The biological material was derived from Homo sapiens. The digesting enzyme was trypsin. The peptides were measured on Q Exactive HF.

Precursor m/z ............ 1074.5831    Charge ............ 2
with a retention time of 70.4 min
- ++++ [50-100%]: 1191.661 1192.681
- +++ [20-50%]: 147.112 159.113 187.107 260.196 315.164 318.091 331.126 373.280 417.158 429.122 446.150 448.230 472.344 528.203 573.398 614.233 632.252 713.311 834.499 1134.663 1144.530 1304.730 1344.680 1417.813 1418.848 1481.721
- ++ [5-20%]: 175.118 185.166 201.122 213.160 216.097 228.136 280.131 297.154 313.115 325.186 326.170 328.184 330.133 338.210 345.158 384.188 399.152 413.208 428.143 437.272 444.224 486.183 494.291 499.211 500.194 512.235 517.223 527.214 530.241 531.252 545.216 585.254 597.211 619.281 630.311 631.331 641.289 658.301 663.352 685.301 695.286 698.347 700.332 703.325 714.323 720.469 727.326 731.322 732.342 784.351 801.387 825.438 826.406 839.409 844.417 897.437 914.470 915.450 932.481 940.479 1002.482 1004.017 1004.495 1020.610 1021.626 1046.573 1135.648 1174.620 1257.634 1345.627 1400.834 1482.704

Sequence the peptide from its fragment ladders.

The precursor, m/z 1074.5831 with charge state 2+, has neutral mass 2147.152 Da.

Start at 19.018 (water plus a proton) and follow the y series from the C-terminus:
y1 147.112: +128.094 = K
y2 260.196: +113.084 = L/I
y3 373.280: +113.084 = L/I
y4 472.344: +99.064 = V
y5 573.398: +101.054 = T
y6 720.469: +147.071 = F
y7 834.499: +114.030 = N
y9 1020.610: +186.111 = tentatively S + V, order unknown
y10 1134.663: +114.053 = N
Delta mass, final y ion to intact peptide (MH+): 1013.50 = an open gap

From a start of one proton (1.007), the b ions read from the N-terminal end:
b2 187.107: +186.100 = tentatively S + V, order unknown
b3 315.164: +128.057 = Q
b5 517.223: +202.059 = tentatively A + M, or D + S, order unknown
b6 632.252: +115.029 = D
b7 731.322: +99.070 = V
b8 844.417: +113.095 = L/I

Given the precursor mass, the b ion at 844.417 and the y ion at 1134.663 break bonds that are 170.09 apart: tentatively A + V, or G + L/I, order unknown

Putting the steps together: {186.100}Q{202.059}DVL{170.09}N{186.111}NFTVLLK. This is not a full sequence. Leu and Ile weigh the same, so both are written L.

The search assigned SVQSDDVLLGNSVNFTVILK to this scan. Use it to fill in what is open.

The gap of 186.100 is SV, calculated 186.100.
The gap of 202.059 is SD, calculated 202.059.
The gap of 170.09 is LG, calculated 170.106.
The gap of 186.111 is SV, calculated 186.100.
Calculated mass 2147.147 Da; observed 2147.152 Da.

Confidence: almost certain
What each peak is: 1191.661 y11+, 446.150 QSDD internal, 614.233 b6-H2O+, 159.113 a2+, 373.280 y3+, 1417.813 y13+, 187.107 b2+, 315.164 b3+, 260.196 y2+, 713.311 b7-H2O+, 573.398 y5+, 147.112 y1+, 834.499 y7+, 417.158 SDDV internal, 632.252 b6+, 318.091 SDD internal, 1134.663 y10+, 472.344 y4+, 331.126 QSD internal, 731.322 b7+, 1020.610 y9+, 720.469 y6+, 500.194 b5-NH3+, 517.223 b5+, 297.154 b3-H2O+, 499.211 b5-H2O+, 844.417 b8+, 703.325 a7+, 826.406 b8-H2O+, 313.115 QSD-H2O internal, 328.184 DVL internal, 384.188 b4-H2O+, 940.479 b9-NH3+, 1400.834 y13-NH3+